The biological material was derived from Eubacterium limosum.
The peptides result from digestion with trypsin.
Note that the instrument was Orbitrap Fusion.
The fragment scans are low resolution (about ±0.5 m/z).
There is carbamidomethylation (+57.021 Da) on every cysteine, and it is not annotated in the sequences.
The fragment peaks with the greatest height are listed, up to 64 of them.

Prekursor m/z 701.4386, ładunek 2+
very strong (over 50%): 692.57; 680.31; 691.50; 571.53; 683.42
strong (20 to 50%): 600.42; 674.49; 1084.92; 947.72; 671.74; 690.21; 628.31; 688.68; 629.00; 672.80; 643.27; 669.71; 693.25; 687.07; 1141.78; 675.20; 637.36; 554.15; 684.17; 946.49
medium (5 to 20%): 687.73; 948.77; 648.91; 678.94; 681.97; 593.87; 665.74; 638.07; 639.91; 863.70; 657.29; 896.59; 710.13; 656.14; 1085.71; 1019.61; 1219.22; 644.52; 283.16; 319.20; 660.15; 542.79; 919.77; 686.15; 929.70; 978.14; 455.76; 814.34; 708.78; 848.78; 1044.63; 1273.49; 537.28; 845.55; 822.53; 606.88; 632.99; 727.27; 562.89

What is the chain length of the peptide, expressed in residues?
Peptide length = 14 residues.

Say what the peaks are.
554.15,y_6
863.70,y_9 +PIV
1019.61,y_10 +R
848.78,b_8
947.72,b_9 +V
1084.92,b_10 +H
1141.78,b_11 +G
571.53,b_11²⁺
537.28,y_6-NH3
929.70,b_9-H2O
692.57,precursor-H2O²⁺
948.77,b_9 isotope

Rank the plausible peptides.
LVGLRPIVVHGGGK
Probability correct: 99%

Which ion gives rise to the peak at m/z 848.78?
What appears at m/z 848.78 is b_8, namely the first 8 residues (LVGLRPIV), charge 1+.

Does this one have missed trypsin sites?
None present.

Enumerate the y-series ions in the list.
y6, y9 and y10.

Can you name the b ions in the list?
b8, b9, b10 and b11.